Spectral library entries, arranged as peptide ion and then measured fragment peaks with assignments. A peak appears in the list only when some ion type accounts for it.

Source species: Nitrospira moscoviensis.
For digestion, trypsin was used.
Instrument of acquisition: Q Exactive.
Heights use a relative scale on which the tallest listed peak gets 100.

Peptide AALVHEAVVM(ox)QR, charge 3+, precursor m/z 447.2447
848.43/13.2 "y7"
784.44/18.1 "y7-64"
719.39/18.9 "y6"
655.39/19.7 "y6-64"
493.25/13.8 "y8^2+"
485.28/17.9 "y4-64"
461.25/11.7 "y8-64^2+"
450.21/11.6 "y3"
386.22/13.1 "y3-64"
175.12/58.2 "y1"
158.09/9.6 "y1-17"
143.08/24.2 "b2"
115.09/60.7 "a2"
112.09/10.5 "R-17 immonium"
110.07/100.0 "H immonium"
102.06/18.5 "E immonium"
101.07/10.6 "Q immonium"
Certainty: confident, 99%

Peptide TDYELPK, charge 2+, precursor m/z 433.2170
764.37/4.1 "y6"
649.35/11.2 "y5"
486.29/5.3 "y4"
468.28/3.2 "y4-18"
408.14/10.6 "internal-DYE"
406.19/1.3 "internal-YEL"
380.14/1.4 "b3"
362.13/1.4 "b3-18"
357.25/16.2 "y3"
293.11/15.3 "internal-YE"
279.10/8.2 "internal-DY"
265.12/4.5 "internal-YE-28"
251.10/10.2 "internal-DY-28"
244.16/100.0 "y2"
243.13/1.4 "internal-EL"
227.14/1.5 "y2-17"
226.15/19.2 "y2-18"
217.08/22.7 "b2"
211.14/3.3 "internal-LP"
199.07/4.7 "b2-18"
189.09/29.0 "a2"
183.15/1.7 "internal-LP-28"
147.11/17.4 "y1"
136.07/32.5 "Y immonium"
130.09/5.4 "y1-17"
129.10/16.6 "y1-18"
102.05/2.4 "E immonium"
101.11/3.5 "K immonium"
88.04/2.6 "D immonium"
86.10/15.5 "L/I immonium"
84.08/14.1 "K-17 immonium"
84.04/17.4 "E-18 immonium"
74.06/76.6 "a1"
70.07/20.0 "P immonium"
Certainty: confident, 99%

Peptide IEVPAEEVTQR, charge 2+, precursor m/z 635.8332
1157.57/1.7 "y10"
1028.53/9.0 "y9"
929.46/68.1 "y8"
912.44/3.0 "y8-17"
911.45/1.4 "y8-18"
832.41/15.9 "y7"
761.37/15.0 "y6"
743.36/1.5 "y6-18"
632.33/10.2 "y5"
526.25/3.0 "internal-PAEEV"
514.77/2.8 "y9^2+"
503.29/7.3 "y4"
465.24/28.2 "y8^2+"
456.23/1.4 "y8-18^2+"
427.18/4.8 "internal-PAEE"
404.22/5.0 "y3"
387.20/1.2 "y3-17"
342.20/3.9 "b3"
303.18/2.2 "y2"
298.14/5.7 "internal-PAE"
286.15/1.1 "y2-17"
243.13/100.0 "b2"
215.14/36.8 "a2"
201.12/1.5 "internal-VT"
197.13/2.2 "internal-VP"
175.12/6.0 "y1"
169.13/1.7 "internal-VP-28"
169.10/12.9 "internal-PA"
141.10/10.2 "internal-PA-28"
102.05/1.5 "E immonium"
Certainty: confident, 99%

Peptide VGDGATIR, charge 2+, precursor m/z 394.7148
689.35/9.6 "y7"
632.33/4.7 "y6"
517.31/11.5 "y5"
389.25/2.2 "y3"
271.17/1.7 "y2-17"
244.09/6.2 "internal-DGA"
215.14/2.1 "internal-TI"
197.13/1.8 "internal-TI-18"
175.12/17.7 "y1"
158.09/2.8 "y1-17"
157.10/7.3 "b2"
129.10/22.6 "a2"
129.07/3.1 "internal-GA"
112.09/3.3 "R-17 immonium"
88.04/3.4 "D immonium"
86.10/60.0 "L/I immonium"
74.06/4.0 "T immonium"
72.08/100.0 "V immonium"
Certainty: confident, 98%

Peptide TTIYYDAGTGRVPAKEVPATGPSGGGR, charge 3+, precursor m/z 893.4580
1380.72/6.8 "y15"
1182.59/22.9 "y24^2+ 13C"
1182.10/9.9 "y24^2+"
1101.06/21.1 "y23^2+ 13C"
1100.56/9.8 "y23^2+"
1084.54/6.4 "y12"
1019.03/15.5 "y22^2+"
961.52/22.2 "y21^2+"
955.50/12.0 "y11"
862.93/7.0 "b16^2+ 13C"
862.43/5.6 "b16^2+"
856.43/100.0 "y10"
759.38/9.2 "y9"
688.34/8.8 "y8"
587.29/14.1 "y7"
530.27/4.9 "y6"
479.25/4.4 "b4"
461.24/5.7 "b4-18"
428.72/5.7 "y10^2+"
316.19/18.8 "b3"
298.18/53.7 "b3-18"
297.19/6.3 "internal-PAK"
277.16/6.9 "internal-IY"
249.16/8.6 "internal-IY-28"
203.10/22.0 "b2"
185.09/26.5 "b2-18"
Certainty: confident, 99%